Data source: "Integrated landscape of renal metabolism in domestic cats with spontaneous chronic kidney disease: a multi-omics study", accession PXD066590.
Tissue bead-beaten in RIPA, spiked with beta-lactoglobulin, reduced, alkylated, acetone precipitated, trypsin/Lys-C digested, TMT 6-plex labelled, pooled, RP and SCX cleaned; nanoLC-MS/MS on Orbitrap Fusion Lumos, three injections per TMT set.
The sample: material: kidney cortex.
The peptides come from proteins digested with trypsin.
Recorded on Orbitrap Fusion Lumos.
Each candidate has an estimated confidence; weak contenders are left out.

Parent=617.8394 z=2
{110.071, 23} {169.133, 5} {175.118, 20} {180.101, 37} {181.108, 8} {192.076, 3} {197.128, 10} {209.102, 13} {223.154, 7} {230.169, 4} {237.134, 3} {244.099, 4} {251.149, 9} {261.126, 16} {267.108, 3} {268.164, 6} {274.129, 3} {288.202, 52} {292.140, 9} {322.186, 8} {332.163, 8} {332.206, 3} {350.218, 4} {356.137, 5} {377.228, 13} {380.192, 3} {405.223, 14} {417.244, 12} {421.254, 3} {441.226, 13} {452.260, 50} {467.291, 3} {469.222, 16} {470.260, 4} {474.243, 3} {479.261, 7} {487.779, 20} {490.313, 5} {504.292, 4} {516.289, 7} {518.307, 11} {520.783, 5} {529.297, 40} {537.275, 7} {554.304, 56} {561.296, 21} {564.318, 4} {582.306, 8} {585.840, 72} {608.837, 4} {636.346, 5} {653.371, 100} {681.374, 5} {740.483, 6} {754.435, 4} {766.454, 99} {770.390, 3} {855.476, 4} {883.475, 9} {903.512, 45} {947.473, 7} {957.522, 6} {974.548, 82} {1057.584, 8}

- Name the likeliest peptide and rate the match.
  IM[Oxidation]AHLVHELR, 0.99

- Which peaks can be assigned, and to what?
  110.071: imm. H, 175.118: y1, 181.108: int AH-CO, 197.128: b2-CH4SO, 209.102: int AH, 223.154: int HL-CO, 237.134: int VH, 251.149: int HL, 261.126: b2, 267.108: int HE, 268.164: b3-CH4SO, 288.202: y2, 322.186: int AHL, 332.163: b3, 350.218: int HLV, 356.137: int M[Oxidation]AH, 380.192: int HEL, 405.223: b4-CH4SO, 417.244: y3, 421.254: int AHLV, 441.226: a4, 452.260: y7++, 469.222: b4, 474.243: b8++, 479.261: y8-NH3++, 487.779: y8++, 518.307: b5-CH4SO, 529.297: y9-CH4SO++, 537.275: y4-NH3, 554.304: y4, 561.296: y9++, 582.306: b5, 585.840: precursor-CH4SO++, 608.837: precursor-H2O++, 636.346: y5-NH3, 653.371: y5, 681.374: b6, 754.435: b7-CH4SO, 766.454: y6, 883.475: b8-CH4SO, 903.512: y7, 947.473: b8, 957.522: y8-NH3, 974.548: y8, 1057.584: y9-CH4SO

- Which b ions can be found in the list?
  b2, b3, b4, b5, b6 and b8.

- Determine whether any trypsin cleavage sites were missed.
  None present.

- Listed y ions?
  y1, y2, y3, y4, y5, y6, y7, y8 and y9.